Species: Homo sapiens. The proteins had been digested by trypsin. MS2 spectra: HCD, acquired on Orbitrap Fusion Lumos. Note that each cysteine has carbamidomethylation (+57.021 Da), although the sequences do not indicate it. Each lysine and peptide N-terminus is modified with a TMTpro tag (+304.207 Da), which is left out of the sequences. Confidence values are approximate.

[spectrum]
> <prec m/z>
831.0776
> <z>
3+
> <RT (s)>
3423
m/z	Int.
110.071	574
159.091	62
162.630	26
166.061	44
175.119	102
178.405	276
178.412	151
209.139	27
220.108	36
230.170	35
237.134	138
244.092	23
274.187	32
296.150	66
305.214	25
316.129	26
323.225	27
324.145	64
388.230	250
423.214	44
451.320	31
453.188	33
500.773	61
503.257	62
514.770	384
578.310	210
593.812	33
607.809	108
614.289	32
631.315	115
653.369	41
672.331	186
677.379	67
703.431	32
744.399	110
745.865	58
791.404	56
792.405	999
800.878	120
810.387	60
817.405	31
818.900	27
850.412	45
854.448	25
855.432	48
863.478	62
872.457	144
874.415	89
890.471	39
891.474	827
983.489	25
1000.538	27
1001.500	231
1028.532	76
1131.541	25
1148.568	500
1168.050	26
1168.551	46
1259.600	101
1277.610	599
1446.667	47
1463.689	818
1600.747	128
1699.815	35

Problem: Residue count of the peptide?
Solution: 18 residues in total.

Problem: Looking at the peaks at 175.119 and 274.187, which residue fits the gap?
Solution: The gap comes to 99.068. The residue that fits is valine (V), residue mass 99.068.

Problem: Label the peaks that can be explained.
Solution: y1 (175.119), y2 (274.187), y3 (388.230), y4 (503.257), y5 (631.315), y6 (744.399), y7 (872.457), y8 (1001.500), y9 (1148.568), y10 (1277.610), y11 (1463.689), y12 (1600.747), y12 2+ (800.878), y13 (1699.815), y13 2+ (850.412), b3 (578.310), b4 (677.379), b5 (792.405), b6 (891.474), b7 (1028.532), b7 2+ (514.770), b8 2+ (607.809), b9 2+ (672.331), b10 2+ (745.865), b11 2+ (810.387), b12 2+ (874.415), y5-NH3 (614.289), y7-H2O (854.448), y7-NH3 (855.432), y8-H2O (983.489), y9-NH3 (1131.541), y10-H2O (1259.600), y11-NH3 (1446.667), a6 (863.478), a7 (1000.538), int VH-CO (209.139), int VH (237.134), int QD (244.092), int HW-CO (296.150), int WE (316.129), int HW (324.145), int VHW (423.214), int HWE (453.188), imm. H (110.071), imm. W (159.091), intact tag (305.214)

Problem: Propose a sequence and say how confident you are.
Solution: GTDVDVHWEFEQIQDNVR
ID confidence: confident

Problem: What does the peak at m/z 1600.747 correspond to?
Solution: The peak at m/z 1600.747 belongs to y12, i.e. the last 12 residues (HWEFEQIQDNVR), charge 1+.